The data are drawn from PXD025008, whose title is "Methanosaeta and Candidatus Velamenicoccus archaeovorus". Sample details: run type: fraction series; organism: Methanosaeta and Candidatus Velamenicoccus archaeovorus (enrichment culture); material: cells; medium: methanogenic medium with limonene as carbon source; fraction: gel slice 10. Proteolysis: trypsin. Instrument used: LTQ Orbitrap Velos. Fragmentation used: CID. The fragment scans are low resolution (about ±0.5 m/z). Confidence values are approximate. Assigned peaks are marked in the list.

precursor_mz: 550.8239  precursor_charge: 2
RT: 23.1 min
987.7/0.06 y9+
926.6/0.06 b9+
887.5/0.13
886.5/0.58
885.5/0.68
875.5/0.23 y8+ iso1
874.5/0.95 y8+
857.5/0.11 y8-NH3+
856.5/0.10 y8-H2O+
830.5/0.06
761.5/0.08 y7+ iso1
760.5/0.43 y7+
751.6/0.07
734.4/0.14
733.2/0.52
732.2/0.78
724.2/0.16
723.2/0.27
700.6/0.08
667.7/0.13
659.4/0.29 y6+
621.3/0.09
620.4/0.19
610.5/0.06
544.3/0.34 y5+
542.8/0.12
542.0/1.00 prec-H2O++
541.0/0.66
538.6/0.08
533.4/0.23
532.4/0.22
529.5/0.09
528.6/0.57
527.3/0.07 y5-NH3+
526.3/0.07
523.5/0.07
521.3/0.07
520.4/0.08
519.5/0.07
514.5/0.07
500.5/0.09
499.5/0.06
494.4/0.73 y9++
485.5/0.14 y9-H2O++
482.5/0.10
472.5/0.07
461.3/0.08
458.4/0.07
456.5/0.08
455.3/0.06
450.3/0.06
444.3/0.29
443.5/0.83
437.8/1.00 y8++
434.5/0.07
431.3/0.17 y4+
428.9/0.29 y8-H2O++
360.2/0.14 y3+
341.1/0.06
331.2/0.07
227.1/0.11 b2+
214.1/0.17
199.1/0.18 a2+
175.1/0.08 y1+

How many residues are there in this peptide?
Length: 10 residues.

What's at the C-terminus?
Arginine, written R.

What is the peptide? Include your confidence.
#1 ILNTDLAGKR (99%)